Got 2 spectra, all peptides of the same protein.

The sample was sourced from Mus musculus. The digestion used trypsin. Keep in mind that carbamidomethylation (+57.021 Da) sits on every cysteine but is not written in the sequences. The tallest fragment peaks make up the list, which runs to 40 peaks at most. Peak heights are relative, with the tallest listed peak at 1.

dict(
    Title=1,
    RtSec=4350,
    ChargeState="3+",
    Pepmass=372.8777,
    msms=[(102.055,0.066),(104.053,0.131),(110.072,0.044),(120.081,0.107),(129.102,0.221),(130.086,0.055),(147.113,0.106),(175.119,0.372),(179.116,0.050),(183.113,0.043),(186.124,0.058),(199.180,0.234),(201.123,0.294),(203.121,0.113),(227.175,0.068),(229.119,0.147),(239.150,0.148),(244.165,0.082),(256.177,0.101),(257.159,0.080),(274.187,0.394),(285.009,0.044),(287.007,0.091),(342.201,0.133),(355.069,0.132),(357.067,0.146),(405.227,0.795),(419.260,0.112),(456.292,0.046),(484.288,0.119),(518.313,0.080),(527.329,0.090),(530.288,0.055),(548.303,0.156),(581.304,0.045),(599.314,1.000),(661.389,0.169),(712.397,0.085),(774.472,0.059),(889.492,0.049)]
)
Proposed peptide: VRVEDIMVR - confident
Peak annotations: imm. E = 102.06, imm. M = 104.05, b2-NH3 2+ = 120.08, y1 = 175.12, internal VE-CO = 201.12, internal VE = 229.12, b2-NH3 = 239.15, b2 = 256.18, y2-NH3 = 257.16, y2 = 274.19, y3 = 405.23, a4 = 456.29, b4 = 484.29, y4 = 518.31, b5-H2O = 581.30, b5 = 599.31, b6 = 712.40
Likely co-fragmented peptide: ILDLIESGKK, charge 3, m/z 372.56; its peaks: y1 = 147.11, b2 = 227.18, b3 = 342.20, y4 = 419.26, y5 = 548.30, y6 = 661.39, y7 = 774.47

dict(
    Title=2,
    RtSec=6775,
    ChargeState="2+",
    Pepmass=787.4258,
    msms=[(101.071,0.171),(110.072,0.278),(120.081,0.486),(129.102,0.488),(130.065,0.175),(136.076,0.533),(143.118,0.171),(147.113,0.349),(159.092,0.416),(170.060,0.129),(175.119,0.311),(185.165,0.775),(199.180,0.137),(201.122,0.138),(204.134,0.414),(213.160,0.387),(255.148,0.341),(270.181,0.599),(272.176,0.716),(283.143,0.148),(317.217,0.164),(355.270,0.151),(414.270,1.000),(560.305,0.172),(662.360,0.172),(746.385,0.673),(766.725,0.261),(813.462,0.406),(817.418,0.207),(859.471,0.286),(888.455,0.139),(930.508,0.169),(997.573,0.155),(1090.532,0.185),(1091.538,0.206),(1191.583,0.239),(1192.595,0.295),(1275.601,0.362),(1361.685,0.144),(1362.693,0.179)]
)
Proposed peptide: VIGLTCALGSGMPLGK - confident
Peak annotations: y1-H2O = 129.10, y1 = 147.11, a2 = 185.17, y2 = 204.13, b2 = 213.16, b3 = 270.18, y3 = 317.22, y4 = 414.27, y8 = 746.39, y9 = 859.47, y10 = 930.51, y11 = 1090.53, y11 13C = 1091.54, y12 = 1191.58, y12 13C = 1192.60, y14 = 1361.69, y14 13C = 1362.69

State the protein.
Chloride channel protein 2 (Clcn2, Q9R0A1).

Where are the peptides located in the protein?
VIGLTCALGSGMPLGK (197-212), VRVEDIMVR (586-594).

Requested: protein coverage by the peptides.
The protein has 908 residues and they cover 25 of them (3%).